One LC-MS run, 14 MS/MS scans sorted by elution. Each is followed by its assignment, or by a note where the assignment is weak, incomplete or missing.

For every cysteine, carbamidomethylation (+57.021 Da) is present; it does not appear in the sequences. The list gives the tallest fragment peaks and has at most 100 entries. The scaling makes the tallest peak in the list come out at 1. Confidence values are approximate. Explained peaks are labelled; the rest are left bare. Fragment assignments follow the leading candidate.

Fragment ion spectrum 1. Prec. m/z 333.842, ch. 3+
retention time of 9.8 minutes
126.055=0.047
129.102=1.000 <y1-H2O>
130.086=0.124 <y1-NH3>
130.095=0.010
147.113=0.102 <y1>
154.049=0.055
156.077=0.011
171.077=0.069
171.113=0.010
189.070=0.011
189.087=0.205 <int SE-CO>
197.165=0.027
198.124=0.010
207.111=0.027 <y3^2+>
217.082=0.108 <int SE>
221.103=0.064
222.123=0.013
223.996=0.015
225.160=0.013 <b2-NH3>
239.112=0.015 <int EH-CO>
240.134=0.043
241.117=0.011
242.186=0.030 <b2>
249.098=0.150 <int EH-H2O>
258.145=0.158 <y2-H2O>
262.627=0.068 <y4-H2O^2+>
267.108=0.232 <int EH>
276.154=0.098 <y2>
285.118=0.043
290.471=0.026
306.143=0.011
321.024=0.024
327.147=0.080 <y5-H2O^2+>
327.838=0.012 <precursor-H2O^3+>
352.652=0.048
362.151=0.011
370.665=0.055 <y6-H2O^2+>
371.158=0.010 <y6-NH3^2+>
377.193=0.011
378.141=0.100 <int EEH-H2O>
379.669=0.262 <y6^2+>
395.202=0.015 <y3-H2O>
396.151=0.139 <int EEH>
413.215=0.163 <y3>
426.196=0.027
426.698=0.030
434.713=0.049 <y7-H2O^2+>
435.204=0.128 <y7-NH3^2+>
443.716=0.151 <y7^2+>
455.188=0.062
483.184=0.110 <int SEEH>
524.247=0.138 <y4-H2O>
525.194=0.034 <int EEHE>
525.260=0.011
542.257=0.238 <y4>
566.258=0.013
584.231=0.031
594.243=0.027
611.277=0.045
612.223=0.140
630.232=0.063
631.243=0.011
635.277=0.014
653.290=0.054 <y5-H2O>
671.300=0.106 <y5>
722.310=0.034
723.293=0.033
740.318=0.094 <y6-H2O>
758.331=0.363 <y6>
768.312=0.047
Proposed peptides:
1. LKSEEHEK: 99%
Mods: none
Chemical formula: C42H70N12O16
Residues whose order the peaks leave open: none

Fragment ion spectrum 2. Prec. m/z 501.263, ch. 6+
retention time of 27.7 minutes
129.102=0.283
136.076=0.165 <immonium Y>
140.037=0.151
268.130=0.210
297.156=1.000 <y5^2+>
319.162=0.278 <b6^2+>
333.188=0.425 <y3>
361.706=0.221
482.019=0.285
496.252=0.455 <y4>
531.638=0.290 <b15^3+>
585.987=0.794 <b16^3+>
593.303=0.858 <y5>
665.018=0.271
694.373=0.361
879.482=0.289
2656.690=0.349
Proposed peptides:
1. RGHSAQIAKPVRPGHYPASSPTNPYGTR: 60%
2. none of these: 40%

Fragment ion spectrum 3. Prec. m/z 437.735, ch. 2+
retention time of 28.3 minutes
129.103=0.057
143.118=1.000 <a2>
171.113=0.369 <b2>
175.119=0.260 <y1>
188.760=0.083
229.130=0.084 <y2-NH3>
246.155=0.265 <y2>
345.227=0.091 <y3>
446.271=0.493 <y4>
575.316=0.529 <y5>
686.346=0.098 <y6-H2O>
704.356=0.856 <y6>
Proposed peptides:
1. GLEETVAR: 99%
Mods: none
Chemical formula: C36H63N11O14
Residues whose order the peaks leave open: G1-L2

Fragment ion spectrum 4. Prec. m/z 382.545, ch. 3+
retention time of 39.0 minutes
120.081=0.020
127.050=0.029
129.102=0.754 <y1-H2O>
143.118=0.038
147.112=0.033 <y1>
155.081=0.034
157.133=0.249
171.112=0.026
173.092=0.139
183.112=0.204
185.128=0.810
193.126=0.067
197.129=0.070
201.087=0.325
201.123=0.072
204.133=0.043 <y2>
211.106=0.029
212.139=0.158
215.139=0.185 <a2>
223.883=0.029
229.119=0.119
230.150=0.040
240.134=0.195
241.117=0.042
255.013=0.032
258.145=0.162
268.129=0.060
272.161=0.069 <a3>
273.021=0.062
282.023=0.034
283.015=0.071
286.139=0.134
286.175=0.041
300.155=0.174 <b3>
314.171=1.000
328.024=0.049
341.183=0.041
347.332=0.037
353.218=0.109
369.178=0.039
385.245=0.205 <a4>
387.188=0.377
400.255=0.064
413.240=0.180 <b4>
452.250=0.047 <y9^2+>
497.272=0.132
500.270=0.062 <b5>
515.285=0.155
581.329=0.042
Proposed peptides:
1. ELGISPIMTGK: 90%
Mods: none
Chemical formula: C50H88N12O16S
Residues whose order the peaks leave open: E1-L2, P6-T9

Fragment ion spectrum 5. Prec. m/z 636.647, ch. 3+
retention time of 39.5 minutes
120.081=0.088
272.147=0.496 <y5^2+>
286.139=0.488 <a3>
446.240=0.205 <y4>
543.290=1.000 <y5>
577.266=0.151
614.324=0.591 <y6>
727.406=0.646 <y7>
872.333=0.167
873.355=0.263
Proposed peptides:
1. SPEHQPSAM[+15.9949]SLLAPPSSR: 60%
2. none of these: 40%

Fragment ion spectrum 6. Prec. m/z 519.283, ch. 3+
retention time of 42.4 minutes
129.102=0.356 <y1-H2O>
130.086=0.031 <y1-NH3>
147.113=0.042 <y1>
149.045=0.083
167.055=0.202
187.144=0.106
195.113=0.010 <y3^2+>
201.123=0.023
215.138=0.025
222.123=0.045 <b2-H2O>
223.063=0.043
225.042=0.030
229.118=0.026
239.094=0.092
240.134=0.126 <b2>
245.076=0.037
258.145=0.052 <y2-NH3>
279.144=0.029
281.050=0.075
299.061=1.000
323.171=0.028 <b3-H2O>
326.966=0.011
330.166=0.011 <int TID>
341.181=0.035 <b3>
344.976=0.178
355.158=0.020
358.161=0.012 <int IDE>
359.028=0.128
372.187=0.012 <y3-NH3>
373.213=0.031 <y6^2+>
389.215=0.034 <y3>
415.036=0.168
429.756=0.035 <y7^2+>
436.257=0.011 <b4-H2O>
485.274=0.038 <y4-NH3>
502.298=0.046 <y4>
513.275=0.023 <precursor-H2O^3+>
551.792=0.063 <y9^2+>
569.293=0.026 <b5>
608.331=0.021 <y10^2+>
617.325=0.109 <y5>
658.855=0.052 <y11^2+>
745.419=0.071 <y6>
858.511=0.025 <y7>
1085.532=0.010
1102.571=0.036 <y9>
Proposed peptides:
1. [-17.0265]-QKTIDELKDLNQK: 99%
Mods: cyclisation to pyroglutamate on the N-terminus
Chemical formula: C67H114N18O24
Residues whose order the peaks leave open: Q1-K2, N11-Q12

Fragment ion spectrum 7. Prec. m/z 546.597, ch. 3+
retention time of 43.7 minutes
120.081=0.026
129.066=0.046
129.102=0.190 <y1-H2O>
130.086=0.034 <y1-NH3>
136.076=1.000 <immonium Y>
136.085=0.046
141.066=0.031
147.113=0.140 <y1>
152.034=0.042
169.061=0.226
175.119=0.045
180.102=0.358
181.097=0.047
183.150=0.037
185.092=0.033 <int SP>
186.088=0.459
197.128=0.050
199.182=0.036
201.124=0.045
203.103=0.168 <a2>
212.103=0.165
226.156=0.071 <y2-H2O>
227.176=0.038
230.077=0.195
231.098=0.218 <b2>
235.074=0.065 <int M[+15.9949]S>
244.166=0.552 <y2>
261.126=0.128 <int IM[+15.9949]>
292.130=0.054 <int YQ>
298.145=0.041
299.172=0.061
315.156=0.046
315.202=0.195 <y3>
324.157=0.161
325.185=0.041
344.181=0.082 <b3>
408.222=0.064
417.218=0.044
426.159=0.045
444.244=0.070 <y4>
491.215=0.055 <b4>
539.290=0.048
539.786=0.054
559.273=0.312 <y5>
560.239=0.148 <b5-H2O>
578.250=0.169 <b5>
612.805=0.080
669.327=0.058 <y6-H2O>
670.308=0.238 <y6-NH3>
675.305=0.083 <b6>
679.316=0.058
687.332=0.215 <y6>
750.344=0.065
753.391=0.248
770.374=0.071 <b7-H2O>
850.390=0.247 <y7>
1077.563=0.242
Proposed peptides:
1. TEIM[+15.9949]SPLYQDEAPK: 99%
Mods: oxidation on M4
Chemical formula: C71H112N16O26S
Residues whose order the peaks leave open: T1-E2

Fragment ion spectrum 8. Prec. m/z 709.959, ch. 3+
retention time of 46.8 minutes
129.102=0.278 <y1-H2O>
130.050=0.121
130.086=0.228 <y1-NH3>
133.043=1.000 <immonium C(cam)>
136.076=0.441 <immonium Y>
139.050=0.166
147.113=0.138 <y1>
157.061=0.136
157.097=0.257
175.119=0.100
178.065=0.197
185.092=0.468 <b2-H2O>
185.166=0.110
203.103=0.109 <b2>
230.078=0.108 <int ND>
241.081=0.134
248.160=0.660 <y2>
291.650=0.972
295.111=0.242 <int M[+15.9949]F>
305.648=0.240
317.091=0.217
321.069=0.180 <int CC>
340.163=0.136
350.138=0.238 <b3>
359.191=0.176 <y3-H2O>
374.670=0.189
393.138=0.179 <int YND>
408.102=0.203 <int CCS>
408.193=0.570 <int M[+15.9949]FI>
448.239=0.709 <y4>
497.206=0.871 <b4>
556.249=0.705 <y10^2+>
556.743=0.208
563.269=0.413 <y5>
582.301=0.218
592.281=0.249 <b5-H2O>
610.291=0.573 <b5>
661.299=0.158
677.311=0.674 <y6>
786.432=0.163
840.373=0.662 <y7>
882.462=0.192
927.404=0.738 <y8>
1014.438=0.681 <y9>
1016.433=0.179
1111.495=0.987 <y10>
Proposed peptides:
1. TTM[+15.9949]FICCSPSSYNDAETK: 99%
Mods: oxidation on M3
Chemical formula: C87H134N22O34S3
Residues whose order the peaks leave open: C6-S8, A15-E16

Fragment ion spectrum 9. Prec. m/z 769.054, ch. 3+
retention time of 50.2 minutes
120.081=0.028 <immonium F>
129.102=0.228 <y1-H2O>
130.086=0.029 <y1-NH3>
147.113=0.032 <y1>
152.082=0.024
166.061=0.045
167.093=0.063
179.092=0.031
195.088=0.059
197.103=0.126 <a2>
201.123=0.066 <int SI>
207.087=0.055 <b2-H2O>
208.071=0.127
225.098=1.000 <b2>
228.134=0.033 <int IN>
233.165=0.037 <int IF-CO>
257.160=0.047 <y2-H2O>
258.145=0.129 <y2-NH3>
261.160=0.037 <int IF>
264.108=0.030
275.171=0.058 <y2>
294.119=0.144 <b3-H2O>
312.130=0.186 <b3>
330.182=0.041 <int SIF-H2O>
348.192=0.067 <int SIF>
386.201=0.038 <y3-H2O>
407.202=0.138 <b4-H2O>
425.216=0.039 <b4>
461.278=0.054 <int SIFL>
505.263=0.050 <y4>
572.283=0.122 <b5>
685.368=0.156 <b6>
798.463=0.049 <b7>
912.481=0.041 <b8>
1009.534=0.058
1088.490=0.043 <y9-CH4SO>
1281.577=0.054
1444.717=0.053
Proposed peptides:
1. SHSIFLINIKQENM[+15.9949]ETEQK: 99%
Mods: oxidation on M14
Chemical formula: C99H161N27O34S
Residues whose order the peaks leave open: S1-H2, I9-E15, T16-E17

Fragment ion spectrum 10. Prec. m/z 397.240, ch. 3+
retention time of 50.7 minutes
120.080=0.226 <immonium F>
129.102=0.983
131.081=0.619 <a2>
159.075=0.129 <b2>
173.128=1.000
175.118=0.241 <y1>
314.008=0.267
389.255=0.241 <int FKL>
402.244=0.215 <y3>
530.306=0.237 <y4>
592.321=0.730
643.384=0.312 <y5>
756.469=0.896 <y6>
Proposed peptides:
1. SAFKLIQLNR: 99%
Mods: none
Chemical formula: C54H92N16O14
Residues whose order the peaks leave open: S1-A2, F3-K4, L8-N9

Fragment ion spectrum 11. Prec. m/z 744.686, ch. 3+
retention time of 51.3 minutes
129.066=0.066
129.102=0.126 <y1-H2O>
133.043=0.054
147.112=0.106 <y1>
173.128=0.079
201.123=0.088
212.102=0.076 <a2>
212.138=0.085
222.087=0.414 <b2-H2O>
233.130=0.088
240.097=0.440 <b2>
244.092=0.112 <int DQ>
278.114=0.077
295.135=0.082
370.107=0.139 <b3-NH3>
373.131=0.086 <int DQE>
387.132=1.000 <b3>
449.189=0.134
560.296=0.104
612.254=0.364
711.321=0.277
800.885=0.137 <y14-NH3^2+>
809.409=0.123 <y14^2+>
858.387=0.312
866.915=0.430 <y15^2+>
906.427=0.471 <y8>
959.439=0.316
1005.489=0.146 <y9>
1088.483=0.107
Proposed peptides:
1. [-17.0265]-QQM[+15.9949]LDQEELLVSTRGDNEK: 90%
Mods: cyclisation to pyroglutamate on the N-terminus and oxidation on M3
Chemical formula: C91H150N26O37S
Residues whose order the peaks leave open: Q1-Q2, Q6-L10, S12-E18

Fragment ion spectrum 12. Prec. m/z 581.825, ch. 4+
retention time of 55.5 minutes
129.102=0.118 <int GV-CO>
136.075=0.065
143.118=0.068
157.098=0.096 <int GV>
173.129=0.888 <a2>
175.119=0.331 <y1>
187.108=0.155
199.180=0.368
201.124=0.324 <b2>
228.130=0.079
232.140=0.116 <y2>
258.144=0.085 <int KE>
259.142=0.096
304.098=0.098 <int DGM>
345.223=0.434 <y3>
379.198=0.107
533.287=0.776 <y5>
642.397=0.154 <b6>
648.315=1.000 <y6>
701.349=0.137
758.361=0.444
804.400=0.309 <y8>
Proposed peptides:
1. SLTLARPLKEPSGVAGVDGMLGR: 90%
Mods: none
Chemical formula: C100H174N30O31S
Residues whose order the peaks leave open: S1-L2, T3-R6, P7-A15, G16-V17, G19-M20

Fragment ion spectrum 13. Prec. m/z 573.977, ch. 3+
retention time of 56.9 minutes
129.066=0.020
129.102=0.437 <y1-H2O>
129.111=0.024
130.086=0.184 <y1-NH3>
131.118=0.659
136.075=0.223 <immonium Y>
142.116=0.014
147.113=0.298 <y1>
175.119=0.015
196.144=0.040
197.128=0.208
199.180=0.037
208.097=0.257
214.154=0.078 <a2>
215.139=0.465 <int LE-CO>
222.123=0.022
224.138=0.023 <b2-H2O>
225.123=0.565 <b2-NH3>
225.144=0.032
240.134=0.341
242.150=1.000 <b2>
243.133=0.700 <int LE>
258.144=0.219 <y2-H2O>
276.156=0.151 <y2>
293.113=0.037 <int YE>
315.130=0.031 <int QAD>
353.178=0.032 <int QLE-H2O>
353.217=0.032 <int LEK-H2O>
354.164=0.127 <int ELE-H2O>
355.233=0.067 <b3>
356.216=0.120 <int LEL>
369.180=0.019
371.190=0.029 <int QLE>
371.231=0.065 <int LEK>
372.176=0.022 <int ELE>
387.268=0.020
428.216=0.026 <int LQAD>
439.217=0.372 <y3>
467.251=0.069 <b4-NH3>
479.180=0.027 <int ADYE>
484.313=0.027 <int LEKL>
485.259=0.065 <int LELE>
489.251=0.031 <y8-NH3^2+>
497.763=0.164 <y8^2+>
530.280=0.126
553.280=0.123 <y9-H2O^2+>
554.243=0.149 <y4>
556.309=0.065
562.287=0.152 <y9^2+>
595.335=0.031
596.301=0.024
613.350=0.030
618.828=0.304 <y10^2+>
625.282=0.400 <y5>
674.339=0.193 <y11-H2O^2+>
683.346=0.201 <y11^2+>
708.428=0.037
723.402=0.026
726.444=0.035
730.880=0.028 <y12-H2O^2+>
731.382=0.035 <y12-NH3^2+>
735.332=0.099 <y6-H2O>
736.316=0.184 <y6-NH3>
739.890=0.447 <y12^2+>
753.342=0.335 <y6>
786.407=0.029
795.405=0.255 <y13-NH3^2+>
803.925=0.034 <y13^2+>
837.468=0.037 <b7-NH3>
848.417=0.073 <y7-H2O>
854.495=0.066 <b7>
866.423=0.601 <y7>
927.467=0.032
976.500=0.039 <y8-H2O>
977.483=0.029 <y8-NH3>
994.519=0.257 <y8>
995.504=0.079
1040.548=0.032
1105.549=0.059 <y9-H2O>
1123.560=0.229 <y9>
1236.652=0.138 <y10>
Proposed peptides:
1. LQLELEKLQADYEK: 99%
Mods: none
Chemical formula: C77H126N18O26
Residues whose order the peaks leave open: none

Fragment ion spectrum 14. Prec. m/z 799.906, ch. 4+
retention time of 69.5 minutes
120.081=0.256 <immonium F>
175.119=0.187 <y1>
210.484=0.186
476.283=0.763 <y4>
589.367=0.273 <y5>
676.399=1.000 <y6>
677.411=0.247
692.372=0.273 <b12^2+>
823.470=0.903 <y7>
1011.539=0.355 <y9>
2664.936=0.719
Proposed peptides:
1. ERVELKM[+15.9949]DLPGVSIADEGETGMFSLSTIR: 85%
2. none of these: 15%
Mods: oxidation on M7
Chemical formula: C136H226N36O48S2
Residues whose order the peaks leave open: E1-V12, S13-T20, G21-M22, S26-I28

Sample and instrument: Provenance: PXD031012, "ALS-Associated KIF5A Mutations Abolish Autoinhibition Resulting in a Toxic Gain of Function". Sampled organism(s): Homo sapiens. The study asks how ALS-linked KIF5A mutations causing exon 27 skipping alter the motor protein's function and interactions. V5-tagged wild-type KIF5A or the ALS mutant lacking exon 27 was expressed in a neuroblastoma cell line, immunoprecipitated, and its interacting proteins were identified by LC-MS/MS. Anti-V5 immunoprecipitation from transfected SK-N-AS lysates, soft elution, short SDS-PAGE, in-gel trypsin digestion; nanoAcquity C18 nanoLC, 90 min gradient, Q Exactive positive ESI, top-10 DDA with HCD. The protease used was trypsin.